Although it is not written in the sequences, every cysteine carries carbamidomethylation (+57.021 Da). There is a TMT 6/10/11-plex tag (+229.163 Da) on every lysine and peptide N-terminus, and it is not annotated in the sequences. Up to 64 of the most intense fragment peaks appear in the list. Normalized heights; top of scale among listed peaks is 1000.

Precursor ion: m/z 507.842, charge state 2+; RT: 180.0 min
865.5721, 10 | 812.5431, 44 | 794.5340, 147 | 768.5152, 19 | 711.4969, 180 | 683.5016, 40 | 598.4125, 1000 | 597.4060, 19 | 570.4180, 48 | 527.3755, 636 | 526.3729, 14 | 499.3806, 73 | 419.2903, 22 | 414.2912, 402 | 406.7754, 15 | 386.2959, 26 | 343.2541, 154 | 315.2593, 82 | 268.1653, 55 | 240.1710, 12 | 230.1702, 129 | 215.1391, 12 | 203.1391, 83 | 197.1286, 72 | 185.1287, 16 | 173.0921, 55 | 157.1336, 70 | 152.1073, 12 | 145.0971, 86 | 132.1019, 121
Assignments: 132.1019 y1 +I, 203.1391 y2 +A, 343.2541 b1 +I, 414.2912 b2 +A, 527.3755 b3 +L, 598.4125 b4 +A, 711.4969 b5 +L, 812.5431 b6 +T, 185.1287 y2-H2O, 794.5340 b6-H2O, 865.5721 b7-H2O, 315.2593 a1, 386.2959 a2, 499.3806 a3, 570.4180 a4, 683.5016 a5, 145.0971 int(TA-CO), 173.0921 int(TA), 197.1286 int(LT-H2O), 215.1391 int(LT), 230.1702 whole tag
ID: IALALTAI
Confidence: 60%
Competing matches: LAIAITAL (40%)
The sequence fits with Ile and with Leu.
Measured neutral mass: 1013.669 Da

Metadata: Organism of origin: Homo sapiens. Conditions of this sample: material: lung tissue; clinical group: never-smoker lung adenocarcinoma without EGFR or ALK alteration; extract: tryptic peptides, high-pH reversed-phase fraction, global proteome; fraction: 4. Protease used: trypsin. MS instrument: Q Exactive | fragmentation: HCD.